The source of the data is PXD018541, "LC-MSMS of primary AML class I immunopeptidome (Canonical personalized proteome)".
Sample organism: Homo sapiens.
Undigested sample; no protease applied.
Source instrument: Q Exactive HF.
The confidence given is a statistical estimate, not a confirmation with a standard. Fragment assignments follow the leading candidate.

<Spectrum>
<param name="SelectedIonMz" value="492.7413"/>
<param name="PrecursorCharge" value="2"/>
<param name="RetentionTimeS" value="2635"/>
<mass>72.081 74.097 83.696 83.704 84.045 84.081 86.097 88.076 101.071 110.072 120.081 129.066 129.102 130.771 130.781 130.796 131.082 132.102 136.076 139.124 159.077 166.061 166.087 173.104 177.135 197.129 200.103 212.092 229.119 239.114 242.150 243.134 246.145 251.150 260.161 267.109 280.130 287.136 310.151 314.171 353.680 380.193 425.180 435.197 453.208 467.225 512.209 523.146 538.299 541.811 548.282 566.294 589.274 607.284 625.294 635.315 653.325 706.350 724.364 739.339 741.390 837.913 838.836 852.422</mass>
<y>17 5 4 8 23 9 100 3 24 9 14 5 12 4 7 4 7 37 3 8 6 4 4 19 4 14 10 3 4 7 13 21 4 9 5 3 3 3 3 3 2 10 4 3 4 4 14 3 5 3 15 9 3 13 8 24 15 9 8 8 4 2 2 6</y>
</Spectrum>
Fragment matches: immonium L/I 86.097, y1 132.102, b5 512.209, b6-H2O 607.284, immonium H 110.072, b7 739.339, b6 625.294, b2 239.114, y2-NH3 229.119, y2 246.145, b4 425.180, b3 310.151
Call: THADSLNNL 99%
Error: +0.8 ppm | Matched intensity: 34% | Source protein: UDP-N-acetylglucosamine--peptide N-acetylglucosaminyltransferase 110 kDa subunit (OGT, O15294) | Position in protein: 325-333 | Taxon: Homo sapiens | Residues whose order the peaks leave open: T1-H2